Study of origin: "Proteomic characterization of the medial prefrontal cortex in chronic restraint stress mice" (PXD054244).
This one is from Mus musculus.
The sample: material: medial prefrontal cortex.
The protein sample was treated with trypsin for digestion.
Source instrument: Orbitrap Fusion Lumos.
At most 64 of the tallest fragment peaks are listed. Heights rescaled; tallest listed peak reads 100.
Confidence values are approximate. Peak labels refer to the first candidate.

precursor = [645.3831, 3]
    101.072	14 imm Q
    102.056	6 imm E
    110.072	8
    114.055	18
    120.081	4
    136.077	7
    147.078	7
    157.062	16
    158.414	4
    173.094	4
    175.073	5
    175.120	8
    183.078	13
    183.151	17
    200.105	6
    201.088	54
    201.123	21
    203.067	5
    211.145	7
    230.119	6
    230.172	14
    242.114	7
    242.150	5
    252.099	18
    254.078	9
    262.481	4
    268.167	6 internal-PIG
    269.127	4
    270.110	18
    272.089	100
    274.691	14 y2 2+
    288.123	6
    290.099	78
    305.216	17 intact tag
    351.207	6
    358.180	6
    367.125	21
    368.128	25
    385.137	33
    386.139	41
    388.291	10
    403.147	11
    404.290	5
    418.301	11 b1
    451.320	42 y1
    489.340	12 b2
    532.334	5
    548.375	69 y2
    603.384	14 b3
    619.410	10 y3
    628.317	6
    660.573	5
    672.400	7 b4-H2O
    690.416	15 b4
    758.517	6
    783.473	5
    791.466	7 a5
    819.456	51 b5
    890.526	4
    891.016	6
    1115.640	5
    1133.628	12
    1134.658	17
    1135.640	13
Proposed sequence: (+304.21)-LANSEPIGTQAPK(+304.21)
Chance of being right: 0.99
Formula: C73[13C]14H146N18[15N]4O26
Theoretical neutral mass: 1933.1130 Da
Explained intensity: 29%
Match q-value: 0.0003
Source protein: Dystonin (Dst, Q91ZU6)
Position in protein: 5455-5467
Species: Mus musculus
Observed mass: 1933.127 Da